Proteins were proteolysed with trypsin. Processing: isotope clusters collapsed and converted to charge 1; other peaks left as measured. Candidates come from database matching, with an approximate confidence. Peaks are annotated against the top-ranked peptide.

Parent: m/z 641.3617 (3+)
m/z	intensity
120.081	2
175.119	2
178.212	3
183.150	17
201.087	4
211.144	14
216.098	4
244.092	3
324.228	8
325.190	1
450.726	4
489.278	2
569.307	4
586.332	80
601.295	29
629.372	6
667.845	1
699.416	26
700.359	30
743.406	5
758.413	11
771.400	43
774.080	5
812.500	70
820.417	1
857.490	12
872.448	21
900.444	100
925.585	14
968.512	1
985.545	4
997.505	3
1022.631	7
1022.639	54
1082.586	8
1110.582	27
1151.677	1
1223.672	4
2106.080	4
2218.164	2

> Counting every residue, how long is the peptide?
The peptide is 17 residues long.

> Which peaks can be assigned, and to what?
y1 +R (175.119) | y4 +NLS (489.278) | y5 +P (586.332) | y6 +L (699.416) | y7 +I (812.500) | y8 +I (925.585) | y9 +P (1022.639) | y10 +E (1151.677) | b5 (601.295) | b6 +V (700.359) | b7 +A (771.400) | b8 +E (900.444) | b8 2+ (450.726) | b9 +P (997.505) | b10 +I (1110.582) | b11 +I (1223.672) | y5-NH3 (569.307) | a7 (743.406) | a8 (872.448) | a10 (1082.586) | int(PI-CO) (183.150) | int(AE) (201.087) | int(PI) (211.144) | int(PII) (324.228) | int(LPN) (325.190)

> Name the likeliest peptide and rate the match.
RESIDVAEPIILPNLSR (prob. 0.99)

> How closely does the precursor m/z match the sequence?
From the calculated m/z, 641.3617, an error of 0.0 ppm follows.

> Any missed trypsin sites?
Missed sites: 1, after R1.

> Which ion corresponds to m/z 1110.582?
Ion: b10. m/z: 1110.582. Corresponds to the first 10 residues (RESIDVAEPI), charge 1+.

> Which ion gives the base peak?
Identity of m/z 900.444: b8 - the first 8 residues (RESIDVAE), charge 1+.